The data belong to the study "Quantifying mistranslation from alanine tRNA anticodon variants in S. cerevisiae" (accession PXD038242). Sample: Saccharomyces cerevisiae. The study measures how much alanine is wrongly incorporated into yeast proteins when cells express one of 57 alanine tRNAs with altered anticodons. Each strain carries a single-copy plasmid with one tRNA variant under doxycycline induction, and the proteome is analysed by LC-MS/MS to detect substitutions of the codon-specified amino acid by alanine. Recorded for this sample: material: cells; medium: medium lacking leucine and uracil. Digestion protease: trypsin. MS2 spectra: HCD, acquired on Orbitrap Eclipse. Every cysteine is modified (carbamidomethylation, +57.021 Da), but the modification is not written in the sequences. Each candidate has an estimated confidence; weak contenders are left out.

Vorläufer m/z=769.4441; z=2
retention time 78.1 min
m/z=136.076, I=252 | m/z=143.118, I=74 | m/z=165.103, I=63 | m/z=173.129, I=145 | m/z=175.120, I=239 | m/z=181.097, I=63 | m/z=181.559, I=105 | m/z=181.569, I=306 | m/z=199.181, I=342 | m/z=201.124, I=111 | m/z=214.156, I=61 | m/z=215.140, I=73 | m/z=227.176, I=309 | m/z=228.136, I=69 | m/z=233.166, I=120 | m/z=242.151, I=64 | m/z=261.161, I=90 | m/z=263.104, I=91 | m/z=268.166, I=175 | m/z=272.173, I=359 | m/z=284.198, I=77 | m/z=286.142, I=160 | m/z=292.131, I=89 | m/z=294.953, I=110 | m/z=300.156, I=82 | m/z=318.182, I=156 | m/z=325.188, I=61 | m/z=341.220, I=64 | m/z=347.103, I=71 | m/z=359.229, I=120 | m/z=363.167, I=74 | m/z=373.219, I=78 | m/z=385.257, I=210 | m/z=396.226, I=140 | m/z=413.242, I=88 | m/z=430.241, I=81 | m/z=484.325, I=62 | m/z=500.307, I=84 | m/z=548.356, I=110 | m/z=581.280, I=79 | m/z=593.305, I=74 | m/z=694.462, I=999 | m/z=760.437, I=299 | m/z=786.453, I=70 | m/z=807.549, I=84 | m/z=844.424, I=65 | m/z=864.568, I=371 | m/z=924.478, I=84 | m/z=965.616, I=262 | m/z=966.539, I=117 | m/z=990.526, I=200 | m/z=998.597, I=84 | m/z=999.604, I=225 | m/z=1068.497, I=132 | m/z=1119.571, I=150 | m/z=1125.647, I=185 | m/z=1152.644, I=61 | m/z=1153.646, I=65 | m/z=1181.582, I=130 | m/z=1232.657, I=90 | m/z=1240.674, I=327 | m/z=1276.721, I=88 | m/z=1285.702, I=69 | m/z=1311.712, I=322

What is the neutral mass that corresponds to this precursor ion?
From (m/z − 1.00728) × 2 we get 1536.874 Da.

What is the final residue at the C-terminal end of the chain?
R, arginine.

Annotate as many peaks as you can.
y1 = 175.120, y2 = 272.173, y3 = 385.257, y4 = 484.325, y6 = 694.462, y7 = 807.549, y8 = 864.568, y9 = 965.616, y10 = 1125.647, y11 = 1240.674, y12 = 1311.712, b2 = 227.176, b4 = 413.242, b8 = 844.424, a2 = 199.181, precursor-H2O^2 = 760.437, int(GLP) = 268.166, int(LAD) = 300.156, int(ADC) = 347.103

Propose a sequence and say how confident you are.
LLADCTGLPIVIPR
Posterior probability: 0.99

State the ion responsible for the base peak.
m/z 694.462: y6, the last 6 residues (PIVIPR), charge 1+.

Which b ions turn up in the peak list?
b2, b4 and b8.

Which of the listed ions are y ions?
y1, y2, y3, y4, y6, y7, y8, y9, y10, y11 and y12.

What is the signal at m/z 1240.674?
m/z 1240.674 = y11; the last 11 residues (DCTGLPIVIPR), charge 1+.